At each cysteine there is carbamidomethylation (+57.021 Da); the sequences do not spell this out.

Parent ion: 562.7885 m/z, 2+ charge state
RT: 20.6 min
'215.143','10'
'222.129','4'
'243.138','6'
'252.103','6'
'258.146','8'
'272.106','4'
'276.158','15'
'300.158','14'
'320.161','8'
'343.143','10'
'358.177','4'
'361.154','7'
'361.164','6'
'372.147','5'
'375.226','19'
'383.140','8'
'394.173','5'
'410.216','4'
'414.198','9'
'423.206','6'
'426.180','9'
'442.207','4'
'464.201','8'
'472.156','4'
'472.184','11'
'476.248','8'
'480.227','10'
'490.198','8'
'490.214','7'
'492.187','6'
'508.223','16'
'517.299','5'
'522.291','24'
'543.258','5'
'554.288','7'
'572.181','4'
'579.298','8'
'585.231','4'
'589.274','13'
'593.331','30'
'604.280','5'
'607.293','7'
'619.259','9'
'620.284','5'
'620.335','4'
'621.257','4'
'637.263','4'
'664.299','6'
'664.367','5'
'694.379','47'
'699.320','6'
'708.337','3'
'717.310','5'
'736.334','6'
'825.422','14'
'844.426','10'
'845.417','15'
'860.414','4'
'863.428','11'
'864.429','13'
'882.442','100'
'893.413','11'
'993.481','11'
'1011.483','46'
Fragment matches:
276.16 y2
375.23 y3
522.29 y4
593.33 y5
694.38 y6
825.42 y7
882.44 y8
1011.48 y9
243.14 b2
300.16 b3
258.15 y2-H2O
864.43 y8-H2O
993.48 y9-H2O
215.14 a2
320.16 internal TAF
361.15 internal GMTA
Plausible peptides:
1) LEGMTAFVEK [99%]
Chemical formula: C50H81N11O16S | Calculated mass: 1123.5583 Da | Precursor mass error: +3.6 ppm | Share of listed intensity explained: 53% | Cleavages seen: 8 of 9 | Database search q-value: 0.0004

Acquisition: The digestion used trypsin. Measured on timsTOF Pro.